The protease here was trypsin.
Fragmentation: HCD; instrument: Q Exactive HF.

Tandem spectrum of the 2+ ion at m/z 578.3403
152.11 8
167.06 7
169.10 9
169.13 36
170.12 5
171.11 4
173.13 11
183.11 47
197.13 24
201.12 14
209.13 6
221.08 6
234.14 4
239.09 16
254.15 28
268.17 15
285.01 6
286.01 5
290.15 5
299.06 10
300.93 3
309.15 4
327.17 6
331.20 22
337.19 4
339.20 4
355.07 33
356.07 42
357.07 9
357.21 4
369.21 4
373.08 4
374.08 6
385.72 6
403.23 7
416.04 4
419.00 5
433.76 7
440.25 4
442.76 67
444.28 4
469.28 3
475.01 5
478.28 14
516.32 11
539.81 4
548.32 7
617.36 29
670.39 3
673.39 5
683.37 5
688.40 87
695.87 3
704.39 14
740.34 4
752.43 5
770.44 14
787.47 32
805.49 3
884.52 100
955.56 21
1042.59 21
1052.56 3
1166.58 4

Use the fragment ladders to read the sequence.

The precursor ion (m/z 578.3403, charge 2+) has a neutral mass of 1154.666 Da.

Take water plus a proton (19.018) as the start and read the y series from the C-terminus:
y2 290.15: +271.13 = a mass that would fit D + R
y3 403.23: +113.08 = L/I
y4 516.32: +113.09 = L/I
y5 617.36: +101.04 = T
y6 688.40: +71.04 = A
y7 787.47: +99.07 = V
y8 884.52: +97.05 = P
y9 955.56: +71.04 = A
y10 1042.59: +87.03 = S
Subtract the last y ion from the whole peptide (MH+): 113.08 = L/I

For the b series, read from the N-terminus and start from a proton (1.007):
b2 201.12: +200.11 = a mass that would fit L/I + S, or T + V
b4 369.21: +168.09 = a mass that would fit A + P

From these steps alone: LSAPVATLL<271.13>. L is written for L/I.

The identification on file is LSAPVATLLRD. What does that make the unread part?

Gap 271.13 -> RD (271.128)
Calculated mass 1154.666 Da; observed 1154.666 Da.

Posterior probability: 99%
Interpreted peaks: 884.52: y8, 688.40: y6, 442.76: y8(2+), 183.11: b2-H2O, 169.13: internal-PV-CO, 787.47: y7, 617.36: y5, 254.15: b3-H2O, 197.13: internal-PV, 1042.59: y10, 955.56: y9, 268.17: internal-APV, 201.12: b2, 770.44: y7-NH3, 478.28: y9(2+), 516.32: y4, 173.13: a2, 169.10: internal-AP, 403.23: y3, 433.76: y8-H2O(2+), 385.72: y7-NH3(2+), 290.15: y2, 369.21: b4, 339.20: internal-APVA, 171.11: internal-VA, 670.39: y6-H2O, 469.28: y9-H2O(2+)